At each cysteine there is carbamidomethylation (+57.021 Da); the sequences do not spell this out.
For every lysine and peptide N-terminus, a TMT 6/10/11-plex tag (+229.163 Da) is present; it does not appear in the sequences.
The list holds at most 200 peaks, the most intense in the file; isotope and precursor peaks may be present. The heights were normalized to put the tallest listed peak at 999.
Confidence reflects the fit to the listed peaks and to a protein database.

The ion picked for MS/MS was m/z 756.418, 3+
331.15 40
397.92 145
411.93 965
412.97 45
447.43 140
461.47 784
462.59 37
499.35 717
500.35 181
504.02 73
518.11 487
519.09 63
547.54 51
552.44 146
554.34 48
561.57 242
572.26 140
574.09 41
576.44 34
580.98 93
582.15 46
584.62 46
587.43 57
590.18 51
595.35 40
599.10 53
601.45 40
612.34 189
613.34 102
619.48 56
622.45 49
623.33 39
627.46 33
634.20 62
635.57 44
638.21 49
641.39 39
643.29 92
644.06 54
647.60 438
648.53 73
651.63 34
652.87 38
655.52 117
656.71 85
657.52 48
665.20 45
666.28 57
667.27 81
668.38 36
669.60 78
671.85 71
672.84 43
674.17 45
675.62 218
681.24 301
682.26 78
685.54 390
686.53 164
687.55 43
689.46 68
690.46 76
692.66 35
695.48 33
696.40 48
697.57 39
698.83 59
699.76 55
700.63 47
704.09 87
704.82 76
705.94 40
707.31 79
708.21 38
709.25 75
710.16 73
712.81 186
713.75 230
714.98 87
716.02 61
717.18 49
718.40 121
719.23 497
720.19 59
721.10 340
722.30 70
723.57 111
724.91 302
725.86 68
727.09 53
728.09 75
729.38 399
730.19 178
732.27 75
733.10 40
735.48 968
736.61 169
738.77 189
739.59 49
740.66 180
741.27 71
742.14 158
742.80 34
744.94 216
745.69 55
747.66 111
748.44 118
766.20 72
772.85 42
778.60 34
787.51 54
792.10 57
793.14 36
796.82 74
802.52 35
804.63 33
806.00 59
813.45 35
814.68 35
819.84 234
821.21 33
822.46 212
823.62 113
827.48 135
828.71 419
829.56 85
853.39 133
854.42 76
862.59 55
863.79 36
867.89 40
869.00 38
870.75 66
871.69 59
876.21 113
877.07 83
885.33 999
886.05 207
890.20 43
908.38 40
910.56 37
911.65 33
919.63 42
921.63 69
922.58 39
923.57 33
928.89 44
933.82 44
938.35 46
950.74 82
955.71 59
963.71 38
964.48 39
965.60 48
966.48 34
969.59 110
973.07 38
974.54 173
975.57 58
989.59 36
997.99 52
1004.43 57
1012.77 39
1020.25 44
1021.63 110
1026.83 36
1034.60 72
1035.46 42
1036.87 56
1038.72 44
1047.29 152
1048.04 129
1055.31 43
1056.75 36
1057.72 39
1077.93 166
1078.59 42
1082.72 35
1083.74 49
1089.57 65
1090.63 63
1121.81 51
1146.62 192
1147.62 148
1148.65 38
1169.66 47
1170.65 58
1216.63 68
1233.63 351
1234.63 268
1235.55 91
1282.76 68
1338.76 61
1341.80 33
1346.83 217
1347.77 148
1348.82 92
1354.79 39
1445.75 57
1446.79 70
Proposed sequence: IQTLHVLSGDM(+15.99)SQLPAGVR (confidence 99%)
Modified residues: oxidation on M11
Formula: C95[13C]4H168N27[15N]O30S
Theoretical neutral mass: 2266.2306 Da
Backbone bonds with an ion: 12 of 18
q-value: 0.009
Protein match: Phosphoenolpyruvate carboxykinase [GTP], mitochondrial (Pck2, Q8BH04)
Protein positions: 27-45
Peptide ends: one end was not made by the enzyme
Matched peaks: b5 2+ (411.93); b6 2+ (461.47); y5 (499.35); y5 isotope (500.35); b7 2+ (518.11); b8 2+ (561.57); b3 (572.26); b9-H2O 2+ (580.98); y6 (612.34); b10 2+ (647.60); b4 (685.54); b4 isotope (686.53); b11 2+ (721.10); y14 2+ (723.57); b5 (822.46); b5 isotope (823.62); y8 (827.48); b13 2+ (828.71); b14-H2O 2+ (876.21); b14 2+ (885.33); b6 (921.63); b6 isotope (922.58); y9 (974.54); y9 isotope (975.57); b18 2+ (1047.29); y10 (1089.57); b8 (1121.81); y11 (1146.62); y11 isotope (1147.62); y12 (1233.63); y12 isotope (1234.63); y13 (1346.83); y13 isotope (1347.77); y14 (1445.75)

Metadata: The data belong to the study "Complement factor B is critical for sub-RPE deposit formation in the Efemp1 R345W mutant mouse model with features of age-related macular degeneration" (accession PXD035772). Sample species: Mus musculus. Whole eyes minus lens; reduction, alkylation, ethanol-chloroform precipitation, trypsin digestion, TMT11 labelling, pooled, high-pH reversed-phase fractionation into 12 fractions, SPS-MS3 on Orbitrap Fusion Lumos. Digestion of the proteins employed trypsin. Mass spectrometer Orbitrap Fusion Lumos, fragmentation CID. Fragment m/z values are accurate only to about 0.5.